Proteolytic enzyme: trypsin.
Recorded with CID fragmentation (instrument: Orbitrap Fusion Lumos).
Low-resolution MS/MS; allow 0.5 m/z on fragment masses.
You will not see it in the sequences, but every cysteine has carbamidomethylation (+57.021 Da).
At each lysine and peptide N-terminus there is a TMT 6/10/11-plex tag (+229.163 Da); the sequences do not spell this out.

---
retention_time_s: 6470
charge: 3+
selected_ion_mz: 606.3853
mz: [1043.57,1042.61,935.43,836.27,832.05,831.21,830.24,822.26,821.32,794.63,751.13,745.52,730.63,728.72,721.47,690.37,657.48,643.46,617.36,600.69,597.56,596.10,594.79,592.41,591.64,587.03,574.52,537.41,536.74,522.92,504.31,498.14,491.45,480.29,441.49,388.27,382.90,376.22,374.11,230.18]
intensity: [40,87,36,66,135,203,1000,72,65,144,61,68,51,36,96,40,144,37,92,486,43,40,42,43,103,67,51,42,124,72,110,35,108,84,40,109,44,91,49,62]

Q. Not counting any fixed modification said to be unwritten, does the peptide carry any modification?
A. None.

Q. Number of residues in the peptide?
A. 10 residues long.

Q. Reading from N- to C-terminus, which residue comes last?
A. K, that is, lysine.

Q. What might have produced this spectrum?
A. STKPSLQIQK
Estimated probability: 0.99

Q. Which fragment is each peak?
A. {"376.22": "y1", "504.31": "y2", "617.36": "y3", "745.52": "y4", "1042.61": "y7", "751.13": "y9(2+)", "388.27": "b3(2+)", "480.29": "b5(2+)", "536.74": "b6(2+)", "657.48": "b8(2+)", "721.47": "b9(2+)", "1043.57": "y7 iso1"}

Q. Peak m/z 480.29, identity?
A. You are looking at b5(2+) at m/z 480.29, which corresponds to the first 5 residues (STKPS), charge 2+.

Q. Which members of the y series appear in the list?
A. y1, y2, y3, y4, y7 and y9.

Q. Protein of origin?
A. Apolipoprotein B-100 (Apob, Q7TMA5), residues 504 to 513.